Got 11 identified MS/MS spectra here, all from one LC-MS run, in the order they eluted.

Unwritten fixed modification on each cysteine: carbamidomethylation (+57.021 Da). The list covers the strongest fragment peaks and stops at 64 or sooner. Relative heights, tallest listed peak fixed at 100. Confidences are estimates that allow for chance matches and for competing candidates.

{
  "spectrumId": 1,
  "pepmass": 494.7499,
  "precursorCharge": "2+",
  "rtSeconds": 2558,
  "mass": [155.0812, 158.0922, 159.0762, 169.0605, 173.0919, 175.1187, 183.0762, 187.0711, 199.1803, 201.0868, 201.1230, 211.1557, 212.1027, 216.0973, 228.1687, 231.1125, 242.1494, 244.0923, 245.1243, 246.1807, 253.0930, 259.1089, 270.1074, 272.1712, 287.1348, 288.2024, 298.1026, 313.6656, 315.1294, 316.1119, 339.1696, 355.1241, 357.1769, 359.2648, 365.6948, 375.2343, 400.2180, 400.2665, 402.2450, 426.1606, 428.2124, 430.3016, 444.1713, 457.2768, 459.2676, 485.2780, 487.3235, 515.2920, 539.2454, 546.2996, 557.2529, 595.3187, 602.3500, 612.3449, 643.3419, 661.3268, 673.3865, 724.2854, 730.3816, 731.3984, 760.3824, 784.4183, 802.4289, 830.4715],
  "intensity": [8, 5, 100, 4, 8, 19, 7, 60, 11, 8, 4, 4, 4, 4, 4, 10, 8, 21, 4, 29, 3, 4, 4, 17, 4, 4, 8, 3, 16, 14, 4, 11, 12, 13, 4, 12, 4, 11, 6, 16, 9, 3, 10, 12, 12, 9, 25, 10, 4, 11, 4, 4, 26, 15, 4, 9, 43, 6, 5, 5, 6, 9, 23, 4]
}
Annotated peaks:
a2	159.0762
b2-H2O	169.0605
int(AE-CO)	173.0919
int(AE-H2O)	183.0762
b2	187.0711
int(AE)	201.0868
y2-H2O	228.1687
int(GAI)	242.1494
int(ADG)	244.0923
y2	246.1807
b3-H2O	298.1026
int(ADGA)	315.1294
b3	316.1119
int(DGAI)	357.1769
y3	359.2648
y4	430.3016
y5	487.3235
y6	602.3500
y7	673.3865
y8-H2O	784.4183
y8	802.4289
Ranked matches:
1. DAEADGAIVK: 0.99
Calculated monoisotopic mass: 987.4873 Da; Protein match: type I site-specific deoxyribonuclease (hsdR, Q5LPW4); Organism: Ruegeria pomeroyi; Residues whose order the peaks leave open: D1-A2, V9-K10

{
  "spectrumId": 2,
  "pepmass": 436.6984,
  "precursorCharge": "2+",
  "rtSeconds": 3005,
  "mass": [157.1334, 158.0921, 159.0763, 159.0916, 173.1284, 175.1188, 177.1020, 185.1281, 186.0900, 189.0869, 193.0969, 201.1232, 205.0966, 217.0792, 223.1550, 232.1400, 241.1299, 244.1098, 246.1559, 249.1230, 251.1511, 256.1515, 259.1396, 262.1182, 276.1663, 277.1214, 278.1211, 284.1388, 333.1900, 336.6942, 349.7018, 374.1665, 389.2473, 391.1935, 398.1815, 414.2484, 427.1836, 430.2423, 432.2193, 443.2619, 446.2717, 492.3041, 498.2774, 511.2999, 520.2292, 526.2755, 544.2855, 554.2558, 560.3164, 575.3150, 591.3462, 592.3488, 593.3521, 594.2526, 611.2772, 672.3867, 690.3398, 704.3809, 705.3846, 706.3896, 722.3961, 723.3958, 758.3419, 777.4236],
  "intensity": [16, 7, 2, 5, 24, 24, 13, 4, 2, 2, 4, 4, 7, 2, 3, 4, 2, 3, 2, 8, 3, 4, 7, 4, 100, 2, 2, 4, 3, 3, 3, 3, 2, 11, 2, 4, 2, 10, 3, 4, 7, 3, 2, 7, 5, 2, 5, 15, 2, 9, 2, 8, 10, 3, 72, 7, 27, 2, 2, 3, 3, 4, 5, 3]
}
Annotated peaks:
y1-NH3	158.0921
y1	175.1188
int(GF-CO)	177.1020
int(GF)	205.0966
b3-H2O	244.1098
y2-NH3	259.1396
b3	262.1182
y2	276.1663
y3-NH3	374.1665
y3	391.1935
y4	554.2558
y5-NH3	594.2526
y5	611.2772
y6	758.3419
Ranked matches:
1. GGFGYDTR: 0.99
Calculated monoisotopic mass: 871.3824 Da; Protein match: Acetylornithine deacetylase (argE-1, Q5LPN6); Organism: Ruegeria pomeroyi; Residues whose order the peaks leave open: none

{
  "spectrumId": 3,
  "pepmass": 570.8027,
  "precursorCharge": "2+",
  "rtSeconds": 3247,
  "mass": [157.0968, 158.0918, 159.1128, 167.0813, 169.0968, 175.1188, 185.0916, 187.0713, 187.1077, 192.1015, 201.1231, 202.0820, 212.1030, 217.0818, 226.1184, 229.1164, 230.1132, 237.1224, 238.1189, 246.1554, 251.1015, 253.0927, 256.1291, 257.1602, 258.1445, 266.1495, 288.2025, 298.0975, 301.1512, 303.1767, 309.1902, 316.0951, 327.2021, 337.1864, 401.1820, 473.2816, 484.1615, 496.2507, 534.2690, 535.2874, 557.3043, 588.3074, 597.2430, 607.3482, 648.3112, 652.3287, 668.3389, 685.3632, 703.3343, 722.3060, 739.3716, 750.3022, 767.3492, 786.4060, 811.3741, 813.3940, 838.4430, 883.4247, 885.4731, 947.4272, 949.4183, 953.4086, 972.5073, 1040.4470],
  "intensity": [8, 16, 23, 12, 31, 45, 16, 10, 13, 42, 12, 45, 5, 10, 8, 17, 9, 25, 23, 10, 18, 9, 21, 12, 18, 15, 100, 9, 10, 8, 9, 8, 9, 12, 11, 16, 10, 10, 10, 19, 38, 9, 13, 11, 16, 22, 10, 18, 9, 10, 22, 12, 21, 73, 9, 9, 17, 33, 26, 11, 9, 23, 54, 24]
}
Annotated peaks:
y1-NH3	158.0918
b2	169.0968
y1	175.1188
b3-H2O	238.1189
b3	256.1291
y2	288.2025
b4-H2O	337.1864
y10++	535.2874
y5	557.3043
y6-NH3	668.3389
y6	685.3632
y7	786.4060
y8	885.4731
y9	972.5073
Ranked matches:
1. APSVTQGPDLR: 0.99
Calculated monoisotopic mass: 1139.5935 Da; Protein match: Glyoxalase-like domain-containing protein (SPO2807, Q5LPP1); Organism: Ruegeria pomeroyi; Residues whose order the peaks leave open: G7-D9
Likely also present: YGECHLPM(ox)DDAQVR/3 at m/z 569.58, with y4 473.2816, y5 588.3074, y6 703.3343, y8 947.4272

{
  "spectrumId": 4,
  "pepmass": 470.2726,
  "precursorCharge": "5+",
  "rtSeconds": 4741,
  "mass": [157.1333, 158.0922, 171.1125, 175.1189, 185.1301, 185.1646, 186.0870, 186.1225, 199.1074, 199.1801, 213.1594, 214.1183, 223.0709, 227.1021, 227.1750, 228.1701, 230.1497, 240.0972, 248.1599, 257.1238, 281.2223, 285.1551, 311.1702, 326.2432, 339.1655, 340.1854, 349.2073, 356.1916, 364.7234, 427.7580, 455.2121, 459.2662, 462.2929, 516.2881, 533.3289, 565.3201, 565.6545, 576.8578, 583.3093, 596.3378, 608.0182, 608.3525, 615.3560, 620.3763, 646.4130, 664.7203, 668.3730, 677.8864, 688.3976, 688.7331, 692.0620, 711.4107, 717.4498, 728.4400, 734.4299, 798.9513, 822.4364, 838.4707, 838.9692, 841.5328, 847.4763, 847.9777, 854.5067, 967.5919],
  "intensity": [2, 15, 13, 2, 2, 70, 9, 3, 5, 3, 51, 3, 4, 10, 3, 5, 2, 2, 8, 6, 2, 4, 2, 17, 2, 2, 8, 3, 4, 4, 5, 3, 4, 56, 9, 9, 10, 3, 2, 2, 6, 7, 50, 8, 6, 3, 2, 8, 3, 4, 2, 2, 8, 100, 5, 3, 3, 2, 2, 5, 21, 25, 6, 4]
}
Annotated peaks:
b2	171.1125
y2-H2O	230.1497
y2	248.1599
int(NAA)	257.1238
b3	285.1551
b4-NH3	339.1655
int(PEI)	340.1854
y3	349.2073
b4	356.1916
y8++	427.7580
int(PEID)	455.2121
y4	462.2929
y5	533.3289
y16+++	565.3201
y16+++ 13C	565.6545
y11++	576.8578
y17+++	608.0182
y17+++ 13C	608.3525
y12++	620.3763
y6	646.4130
y19+++	664.7203
y13++	677.8864
y20+++	688.3976
y20+++ 13C	688.7331
y7	717.4498
y14++	734.4299
y15++	798.9513
y16-H2O++	838.4707
y16-NH3++	838.9692
y16++	847.4763
y16++ 13C	847.9777
y8	854.5067
y9	967.5919
Ranked matches:
1. AVNAAVKPEIDSGKLHALALTTK: 0.99
Calculated monoisotopic mass: 2346.3271 Da; Protein match: BolA family protein (SPO1869, Q5LS99); Organism: Ruegeria pomeroyi; Residues whose order the peaks leave open: A1-V2, A5-V6, G13-K14, T22-K23

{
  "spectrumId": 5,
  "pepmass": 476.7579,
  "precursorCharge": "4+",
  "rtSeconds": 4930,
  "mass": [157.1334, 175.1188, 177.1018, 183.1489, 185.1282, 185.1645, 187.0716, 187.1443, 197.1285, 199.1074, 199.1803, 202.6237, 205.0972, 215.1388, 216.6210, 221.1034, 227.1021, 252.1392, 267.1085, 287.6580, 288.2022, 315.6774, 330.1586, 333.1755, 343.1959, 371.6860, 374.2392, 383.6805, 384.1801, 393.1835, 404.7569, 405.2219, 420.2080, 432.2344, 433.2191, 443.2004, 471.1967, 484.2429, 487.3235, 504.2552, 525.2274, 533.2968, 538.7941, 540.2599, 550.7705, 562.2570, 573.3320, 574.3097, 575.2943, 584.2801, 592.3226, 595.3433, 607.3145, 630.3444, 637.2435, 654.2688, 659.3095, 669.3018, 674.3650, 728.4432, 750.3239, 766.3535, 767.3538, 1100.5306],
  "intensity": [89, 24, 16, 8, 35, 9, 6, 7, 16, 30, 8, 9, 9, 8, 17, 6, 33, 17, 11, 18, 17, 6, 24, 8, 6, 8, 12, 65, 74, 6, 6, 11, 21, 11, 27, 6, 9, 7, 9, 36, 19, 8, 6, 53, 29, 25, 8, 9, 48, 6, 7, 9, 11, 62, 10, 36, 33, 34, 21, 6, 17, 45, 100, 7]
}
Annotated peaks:
b4-H2O++	216.6210
b5-H2O++	252.1392
b6-H2O++	287.6580
y6++	315.6774
y3	333.1755
y4	420.2080
b4-H2O	432.2344
b4-NH3	433.2191
int(GFEH)	471.1967
int(PLSGE)	484.2429
b5-NH3	504.2552
y5	533.2968
y10++	550.7705
b6-H2O	574.3097
b6-NH3	575.2943
b6	592.3226
y11++	607.3145
y6	630.3444
b7-NH3	674.3650
y10	1100.5306
Ranked matches:
1. QALHAAVLGFEHPLSGEK: 0.90
Calculated monoisotopic mass: 1902.9952 Da; Protein match: Pseudouridine synthase (rluD, Q5LTK6); Organism: Ruegeria pomeroyi; Residues whose order the peaks leave open: Q1-A6, G9-H12, G16-K18

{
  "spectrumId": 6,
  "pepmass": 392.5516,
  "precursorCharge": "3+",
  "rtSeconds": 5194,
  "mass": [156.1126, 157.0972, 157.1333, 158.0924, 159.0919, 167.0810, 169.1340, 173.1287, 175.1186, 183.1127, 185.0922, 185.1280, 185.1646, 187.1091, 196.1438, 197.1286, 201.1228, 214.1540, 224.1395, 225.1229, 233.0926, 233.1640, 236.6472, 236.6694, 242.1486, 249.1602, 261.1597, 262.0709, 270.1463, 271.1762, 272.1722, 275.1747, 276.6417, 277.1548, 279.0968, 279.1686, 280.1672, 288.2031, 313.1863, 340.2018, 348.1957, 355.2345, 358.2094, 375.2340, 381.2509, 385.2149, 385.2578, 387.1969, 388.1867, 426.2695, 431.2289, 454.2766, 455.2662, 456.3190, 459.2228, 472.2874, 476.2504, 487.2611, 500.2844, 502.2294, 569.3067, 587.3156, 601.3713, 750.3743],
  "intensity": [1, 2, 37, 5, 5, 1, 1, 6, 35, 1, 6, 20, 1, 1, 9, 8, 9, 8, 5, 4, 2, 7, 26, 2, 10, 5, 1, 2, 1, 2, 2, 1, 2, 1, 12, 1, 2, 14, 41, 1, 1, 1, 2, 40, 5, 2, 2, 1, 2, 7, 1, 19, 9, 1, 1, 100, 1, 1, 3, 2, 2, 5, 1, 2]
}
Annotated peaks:
int(PS-CO)	157.0972
a2	157.1333
y1-NH3	158.0924
int(PS-H2O)	167.0810
int(SL-CO)	173.1287
y1	175.1186
int(SL-H2O)	183.1127
int(PS)	185.0922
b2	185.1280
int(SL)	201.1228
int(LQ-CO)	214.1540
y4++	236.6472
int(LQ)	242.1486
int(LY-CO)	249.1602
y2-NH3	271.1762
int(LY)	277.1548
int(YD)	279.0968
y2	288.2031
b3	313.1863
int(LQL)	355.2345
y3-NH3	358.2094
y3	375.2340
b4	426.2695
y4-H2O	454.2766
y4	472.2874
y8-H2O++	487.2611
y5-H2O	569.3067
y5	587.3156
y6	750.3743
Ranked matches:
1. ALQLYDPSLR: 0.99
Calculated monoisotopic mass: 1174.6346 Da; Protein match: Small ribosomal subunit protein uS9 (rspI, Q5LSS4); Organism: Ruegeria pomeroyi; Residues whose order the peaks leave open: A1-L2

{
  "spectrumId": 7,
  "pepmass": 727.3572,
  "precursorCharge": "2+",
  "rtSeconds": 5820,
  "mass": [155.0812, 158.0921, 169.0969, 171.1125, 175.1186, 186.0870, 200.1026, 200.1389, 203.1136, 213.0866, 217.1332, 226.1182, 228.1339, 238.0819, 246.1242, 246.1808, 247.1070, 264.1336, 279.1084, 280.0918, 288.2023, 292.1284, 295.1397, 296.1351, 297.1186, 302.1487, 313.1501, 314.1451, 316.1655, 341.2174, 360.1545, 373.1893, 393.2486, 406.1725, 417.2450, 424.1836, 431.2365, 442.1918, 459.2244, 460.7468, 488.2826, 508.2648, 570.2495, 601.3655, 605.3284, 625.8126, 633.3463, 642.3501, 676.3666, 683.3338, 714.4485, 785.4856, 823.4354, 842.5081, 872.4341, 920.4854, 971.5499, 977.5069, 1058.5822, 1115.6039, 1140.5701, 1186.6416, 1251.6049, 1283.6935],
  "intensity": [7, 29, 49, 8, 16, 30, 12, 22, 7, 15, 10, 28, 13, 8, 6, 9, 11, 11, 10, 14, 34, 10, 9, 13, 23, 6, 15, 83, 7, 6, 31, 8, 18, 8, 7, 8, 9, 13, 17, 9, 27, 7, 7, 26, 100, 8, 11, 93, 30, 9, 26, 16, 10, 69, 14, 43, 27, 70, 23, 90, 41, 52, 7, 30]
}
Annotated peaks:
a2	158.0921
b2	186.0870
y2	246.1808
b3-H2O	296.1351
b3-NH3	297.1186
int(GPF)	302.1487
b3	314.1451
int(PFA)	316.1655
int(PDF)	360.1545
int(GPFA)	373.1893
y3	393.2486
int(PDFV)	459.2244
y8++	460.7468
y5	605.3284
y11-H2O++	625.8126
y6	676.3666
y7	823.4354
y8	920.4854
y9	977.5069
y10	1140.5701
y11-NH3	1251.6049
Ranked matches:
1. NAQYGPFAPDFVK: 0.99
Calculated monoisotopic mass: 1452.7038 Da; Protein match: Taurine--pyruvate aminotransferase (tpa, Q5LVM7); Organism: Ruegeria pomeroyi; Residues whose order the peaks leave open: N1-A2, P9-D10, V12-K13
Likely also present: AVPAGSEGALIAELR/2 at m/z 727.40, with b2 171.1125, y1 175.1186, y2 288.2023, y3 417.2450, y4 488.2826, y5 601.3655, y6 714.4485, y7 785.4856, y8 842.5081, y9 971.5499, y10 1058.5822, y11 1115.6039, y12 1186.6416, y13 1283.6935

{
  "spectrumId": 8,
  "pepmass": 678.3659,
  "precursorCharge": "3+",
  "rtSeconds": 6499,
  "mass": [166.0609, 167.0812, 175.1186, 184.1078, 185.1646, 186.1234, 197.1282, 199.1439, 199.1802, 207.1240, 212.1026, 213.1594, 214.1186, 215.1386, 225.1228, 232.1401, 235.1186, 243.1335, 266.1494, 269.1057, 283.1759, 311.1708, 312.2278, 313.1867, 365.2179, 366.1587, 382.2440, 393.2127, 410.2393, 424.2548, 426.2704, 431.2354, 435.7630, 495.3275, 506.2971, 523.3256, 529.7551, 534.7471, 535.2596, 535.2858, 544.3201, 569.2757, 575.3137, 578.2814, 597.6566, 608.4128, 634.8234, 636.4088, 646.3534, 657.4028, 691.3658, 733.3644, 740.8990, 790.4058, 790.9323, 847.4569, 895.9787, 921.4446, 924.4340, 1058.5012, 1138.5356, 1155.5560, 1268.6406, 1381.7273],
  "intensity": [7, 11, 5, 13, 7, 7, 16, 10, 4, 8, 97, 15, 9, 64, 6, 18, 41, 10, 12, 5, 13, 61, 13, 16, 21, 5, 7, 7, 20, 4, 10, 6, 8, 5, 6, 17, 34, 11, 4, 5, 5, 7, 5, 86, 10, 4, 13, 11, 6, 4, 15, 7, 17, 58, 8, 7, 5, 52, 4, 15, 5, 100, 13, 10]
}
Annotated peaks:
y1	175.1186
int(PN-CO)	184.1078
int(VL-CO)	185.1646
int(NV-CO)	186.1234
int(VV)	199.1439
int(PH-CO)	207.1240
int(PN)	212.1026
int(VL)	213.1594
int(NV)	214.1186
a2	215.1386
b2-H2O	225.1228
y2	232.1401
int(PH)	235.1186
b2	243.1335
int(HM)	269.1057
int(PNV)	311.1708
int(VVL)	312.2278
int(NVV)	313.1867
int(PHM)	366.1587
int(PNVV)	410.2393
int(LPNV)	424.2548
int(NVVL)	426.2704
int(PNVVL)	523.3256
y10++	529.7551
b5-H2O	535.2858
y11-H2O++	569.2757
y5	575.3137
y11++	578.2814
y17+++	597.6566
y12++	634.8234
int(PNVVLL)	636.4088
y6	646.3534
y13++	691.3658
y14++	740.8990
y8	790.4058
y16++	847.4569
y17++	895.9787
y9	921.4446
y10	1058.5012
y11-NH3	1138.5356
y11	1155.5560
y12	1268.6406
y13	1381.7273
Ranked matches:
1. ELPNVVLLPHMGSATLEGR: 0.99
Calculated monoisotopic mass: 2032.0775 Da; Protein match: D-isomer specific 2-hydroxyacid dehydrogenase family protein (SPO0632, Q5LVR8); Organism: Ruegeria pomeroyi; Residues whose order the peaks leave open: E1-L2, N4-V5, G12-S13, T15-E17

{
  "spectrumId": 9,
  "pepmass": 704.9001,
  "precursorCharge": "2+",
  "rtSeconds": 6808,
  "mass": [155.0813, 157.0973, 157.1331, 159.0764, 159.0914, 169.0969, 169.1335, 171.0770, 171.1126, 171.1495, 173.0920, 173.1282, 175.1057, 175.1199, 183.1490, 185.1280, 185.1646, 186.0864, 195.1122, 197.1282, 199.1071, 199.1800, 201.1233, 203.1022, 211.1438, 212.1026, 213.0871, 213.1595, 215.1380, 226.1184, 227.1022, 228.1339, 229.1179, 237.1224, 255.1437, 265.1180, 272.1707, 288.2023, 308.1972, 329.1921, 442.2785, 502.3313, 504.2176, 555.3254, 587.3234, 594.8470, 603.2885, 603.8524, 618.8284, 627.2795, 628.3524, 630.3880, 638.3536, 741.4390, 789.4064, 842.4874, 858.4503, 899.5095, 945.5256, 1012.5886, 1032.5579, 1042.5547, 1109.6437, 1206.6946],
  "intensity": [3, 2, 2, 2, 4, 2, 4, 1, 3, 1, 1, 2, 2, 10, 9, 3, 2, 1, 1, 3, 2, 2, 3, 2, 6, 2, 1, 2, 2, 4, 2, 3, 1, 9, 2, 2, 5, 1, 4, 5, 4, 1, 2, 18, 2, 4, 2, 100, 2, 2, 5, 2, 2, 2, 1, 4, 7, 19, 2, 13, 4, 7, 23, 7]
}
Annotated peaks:
int(GP)	155.0813
int(GT)	159.0764
W immonium	159.0914
int(LG)	171.1126
a2	175.1057
y1	175.1199
int(PL-CO)	183.1490
int(PP)	195.1122
int(TL-H2O)	197.1282
int(TP)	199.1071
b2	203.1022
int(PL)	211.1438
int(TL)	215.1380
y2-NH3	255.1437
y2	272.1707
int(PPL)	308.1972
y3	329.1921
y4	442.2785
y10++	555.3254
y11-H2O++	594.8470
y11++	603.8524
y5	628.3524
y6	741.4390
y7	842.4874
y8	899.5095
y9	1012.5886
y10	1109.6437
y11	1206.6946
Ranked matches:
1. TTPPLGTLWLGPR: 0.99
Calculated monoisotopic mass: 1407.7874 Da; Protein match: Uncharacterized protein (SPO2769, Q5LPT0); Organism: Ruegeria pomeroyi; Residues whose order the peaks leave open: none

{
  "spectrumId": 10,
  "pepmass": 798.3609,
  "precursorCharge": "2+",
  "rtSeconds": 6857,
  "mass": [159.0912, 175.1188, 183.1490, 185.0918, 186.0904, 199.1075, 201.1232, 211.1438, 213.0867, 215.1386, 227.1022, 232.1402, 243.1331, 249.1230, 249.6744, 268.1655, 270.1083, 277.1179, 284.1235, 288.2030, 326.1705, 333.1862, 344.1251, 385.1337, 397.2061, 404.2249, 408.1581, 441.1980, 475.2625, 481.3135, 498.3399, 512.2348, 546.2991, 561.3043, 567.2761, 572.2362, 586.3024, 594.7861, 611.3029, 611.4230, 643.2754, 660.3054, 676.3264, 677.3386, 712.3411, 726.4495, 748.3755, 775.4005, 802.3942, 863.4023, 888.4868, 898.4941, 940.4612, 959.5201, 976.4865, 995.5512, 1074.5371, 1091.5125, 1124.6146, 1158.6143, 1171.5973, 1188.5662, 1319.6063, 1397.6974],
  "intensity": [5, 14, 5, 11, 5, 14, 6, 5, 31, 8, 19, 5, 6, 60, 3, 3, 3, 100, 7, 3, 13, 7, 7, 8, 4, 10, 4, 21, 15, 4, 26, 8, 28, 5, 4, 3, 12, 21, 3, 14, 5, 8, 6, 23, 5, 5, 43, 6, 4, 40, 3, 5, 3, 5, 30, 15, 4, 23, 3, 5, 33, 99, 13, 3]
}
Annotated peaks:
y1	175.1188
int(PD-CO)	185.0918
int(PD)	213.0867
y2	232.1402
a2	249.1230
b2	277.1179
int(PDL)	326.1705
y3	333.1862
int(MPD)	344.1251
y4	404.2249
b3	408.1581
int(PDLD)	441.1980
y5	475.2625
int(PDLDA)	512.2348
y6	546.2991
y12++	594.7861
int(PDLDAM)	643.2754
y13++	660.3054
y7	677.3386
y8	748.3755
y9	863.4023
y10	976.4865
y11	1091.5125
y12	1188.5662
y13	1319.6063
Ranked matches:
1. FEMPDLDAMAAATGR: 0.99
Calculated monoisotopic mass: 1594.7120 Da; Protein match: Probable cytosol aminopeptidase (pepA, Q5LQN5); Organism: Ruegeria pomeroyi; Residues whose order the peaks leave open: F1-E2

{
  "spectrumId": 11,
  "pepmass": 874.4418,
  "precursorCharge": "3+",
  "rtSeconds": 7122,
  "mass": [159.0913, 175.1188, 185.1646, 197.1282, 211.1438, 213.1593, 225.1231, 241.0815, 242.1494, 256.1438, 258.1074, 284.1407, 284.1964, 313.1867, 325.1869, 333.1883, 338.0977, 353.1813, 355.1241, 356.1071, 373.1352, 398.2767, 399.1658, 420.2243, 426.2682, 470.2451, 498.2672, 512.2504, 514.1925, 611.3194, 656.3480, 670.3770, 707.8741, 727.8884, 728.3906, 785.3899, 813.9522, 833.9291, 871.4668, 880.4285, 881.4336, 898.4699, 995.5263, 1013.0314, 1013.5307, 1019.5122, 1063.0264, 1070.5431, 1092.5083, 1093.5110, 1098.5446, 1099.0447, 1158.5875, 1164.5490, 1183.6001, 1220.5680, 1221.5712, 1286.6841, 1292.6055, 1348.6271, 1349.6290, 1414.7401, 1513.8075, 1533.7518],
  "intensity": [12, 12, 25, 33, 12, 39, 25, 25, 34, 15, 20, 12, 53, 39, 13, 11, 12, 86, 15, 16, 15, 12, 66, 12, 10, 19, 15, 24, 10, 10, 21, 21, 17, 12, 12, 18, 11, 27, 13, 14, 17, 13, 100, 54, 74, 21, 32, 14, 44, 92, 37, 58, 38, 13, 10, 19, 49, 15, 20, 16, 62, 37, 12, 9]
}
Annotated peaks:
W immonium	159.0913
y1	175.1188
a2	197.1282
b2	225.1231
a3	325.1869
y3	333.1883
b3	353.1813
int(QED-H2O)	355.1241
int(QED)	373.1352
int(DPW)	399.1658
int(GAKY)	420.2243
y4	470.2451
y9++	498.2672
int(PWDL)	512.2504
int(DPWD)	514.1925
int(PWDLV)	611.3194
y6	656.3480
y13++	707.8741
y7	785.3899
y15++	813.9522
y16++	871.4668
y8	898.4699
y9	995.5263
y18++	1013.0314
y18++ 13C	1013.5307
y19++	1070.5431
y10	1158.5875
y11	1286.6841
y13	1414.7401
y14	1513.8075
Ranked matches:
1. (pyro)-QLQEDPWDLVGAKYPLESVHTGR: 0.90
Calculated monoisotopic mass: 2620.2922 Da; Protein match: 30S ribosomal protein S1 (rpsA, Q5LVA0); Organism: Ruegeria pomeroyi; Residues whose order the peaks leave open: Q1-L2, P6-W7, G11-A12, S18-V19, T21-G22
Likely also present: LVALGAGAPDTWAEAFR/2 at m/z 872.95, with b2 213.1593, b3 284.1964, y7 880.4285, y9 1092.5083, y11 1220.5680, y13 1348.6271

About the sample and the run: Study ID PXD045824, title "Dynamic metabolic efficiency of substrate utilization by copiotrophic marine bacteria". Organisms in this study: Alteromonas macleodii and Ruegeria pomeroyi DSS-3. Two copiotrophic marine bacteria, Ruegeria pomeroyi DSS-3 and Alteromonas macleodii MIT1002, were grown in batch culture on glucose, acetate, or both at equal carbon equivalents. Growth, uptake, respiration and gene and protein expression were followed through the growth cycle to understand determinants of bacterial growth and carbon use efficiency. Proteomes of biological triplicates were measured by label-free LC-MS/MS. The sample: strain: DSS-3; material: cells; medium: acetate. Proteolysis: trypsin. Acquired on Orbitrap Fusion.